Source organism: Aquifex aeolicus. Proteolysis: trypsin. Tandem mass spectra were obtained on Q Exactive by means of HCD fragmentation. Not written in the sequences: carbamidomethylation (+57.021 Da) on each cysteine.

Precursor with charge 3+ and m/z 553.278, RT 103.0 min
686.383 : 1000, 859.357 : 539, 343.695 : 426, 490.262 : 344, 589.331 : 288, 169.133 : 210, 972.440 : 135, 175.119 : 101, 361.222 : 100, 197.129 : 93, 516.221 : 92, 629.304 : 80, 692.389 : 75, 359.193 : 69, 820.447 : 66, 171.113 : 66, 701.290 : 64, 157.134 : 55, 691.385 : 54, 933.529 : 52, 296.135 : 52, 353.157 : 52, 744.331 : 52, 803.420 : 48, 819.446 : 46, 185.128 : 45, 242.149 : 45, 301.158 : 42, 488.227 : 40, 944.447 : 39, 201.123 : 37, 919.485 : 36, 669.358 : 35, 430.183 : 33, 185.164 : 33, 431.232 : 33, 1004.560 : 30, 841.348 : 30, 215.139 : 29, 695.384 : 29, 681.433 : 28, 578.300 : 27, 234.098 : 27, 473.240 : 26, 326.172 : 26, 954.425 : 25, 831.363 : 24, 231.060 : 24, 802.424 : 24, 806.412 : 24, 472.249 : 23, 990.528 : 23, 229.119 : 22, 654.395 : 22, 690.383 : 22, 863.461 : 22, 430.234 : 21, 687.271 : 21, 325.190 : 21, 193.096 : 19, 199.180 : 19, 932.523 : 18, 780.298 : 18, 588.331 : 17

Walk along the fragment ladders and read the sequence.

Given a precursor m/z of 553.278 and a charge of 3+, the neutral mass equals 1656.812 Da.

y series, read from the C-terminus, beginning at water plus a proton (19.018):
y1 175.119: +156.101 = R
y3 361.222: +186.103 = a gap that could be S + V
y4 490.262: +129.040 = E
y5 589.331: +99.069 = V
y6 686.383: +97.052 = P
From the final y ion to the full peptide (MH+): 971.44 = a gap (residues unknown)

b series, read from the N-terminus, starting from a proton (1.007):
b 296.135: +295.128 = a gap (residues unknown)
b 353.157: +57.022 = G
b 516.221: +163.064 = Y
b 629.304: +113.083 = L/I
b 744.331: +115.027 = D
b 859.357: +115.026 = D
b 972.440: +113.083 = L/I

What the steps support is <295.128>GYLDDLPVE<186.103>R; they leave the rest open. Mass does not tell L from I, so L stands for either.

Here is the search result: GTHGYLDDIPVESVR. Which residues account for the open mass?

295.128 Da is GTH, whose residues add up to 295.128.
186.103 Da is SV, whose residues add up to 186.100.
The peptide's calculated mass is 1656.811 Da.

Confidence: 99%
Ion assignments: {"y1": 175.119, "y3": 361.222, "y4": 490.262, "y5": 589.331, "y6": 686.383, "y6++": 343.695, "b3": 296.135, "b4": 353.157, "b5": 516.221, "b6": 629.304, "b7": 744.331, "b8": 859.357, "b8++": 430.183, "b9": 972.440, "y4-H2O": 472.249, "y4-NH3": 473.240, "y6-NH3": 669.358, "b8-H2O": 841.348, "b9-H2O": 954.425, "a5": 488.227, "a8": 831.363, "a9": 944.447, "internal-PV-CO": 169.133, "internal-PV": 197.129, "internal-LD-CO": 201.123, "internal-LD": 229.119, "internal-DD": 231.060, "internal-DIP": 326.172}